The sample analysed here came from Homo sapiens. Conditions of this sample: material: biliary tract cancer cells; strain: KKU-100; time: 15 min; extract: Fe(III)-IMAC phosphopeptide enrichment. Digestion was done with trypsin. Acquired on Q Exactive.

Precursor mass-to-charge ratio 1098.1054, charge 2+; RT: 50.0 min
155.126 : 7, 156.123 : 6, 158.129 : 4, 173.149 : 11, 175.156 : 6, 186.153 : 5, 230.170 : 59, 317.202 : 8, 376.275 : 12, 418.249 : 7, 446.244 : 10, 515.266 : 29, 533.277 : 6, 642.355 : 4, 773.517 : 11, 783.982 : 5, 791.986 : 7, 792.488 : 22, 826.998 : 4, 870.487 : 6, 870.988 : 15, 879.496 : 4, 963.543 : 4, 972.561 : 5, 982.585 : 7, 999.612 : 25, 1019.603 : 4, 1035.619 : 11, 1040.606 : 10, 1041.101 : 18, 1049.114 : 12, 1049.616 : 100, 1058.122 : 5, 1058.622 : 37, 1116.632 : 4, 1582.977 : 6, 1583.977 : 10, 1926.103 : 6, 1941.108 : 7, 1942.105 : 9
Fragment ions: 376.275 = y1 +K(tmt), 773.517 = y4 +QLR, 999.612 = y6 +PE, 1582.977 = y9 +PK(tmt)E, 791.986 = y9++, 317.202 = b1 +(tmt)-S, 446.244 = b2 +E, 982.585 = y6-NH3, 515.266 = b3-H3PO4, 418.249 = a2, 1049.114 = parent-H3PO4++, 230.170 = whole tag, 1583.977 = y9 isotope
Peptide candidates: {"(tmt)-SES(ph)PK(tmt)EPEQLRK(tmt)": "99%"}
Elemental formula: C84[13C]12H163N21[15N]3O31P; Precursor mass error: -0.2 ppm; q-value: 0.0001; Precursor neutral mass: 2194.196 Da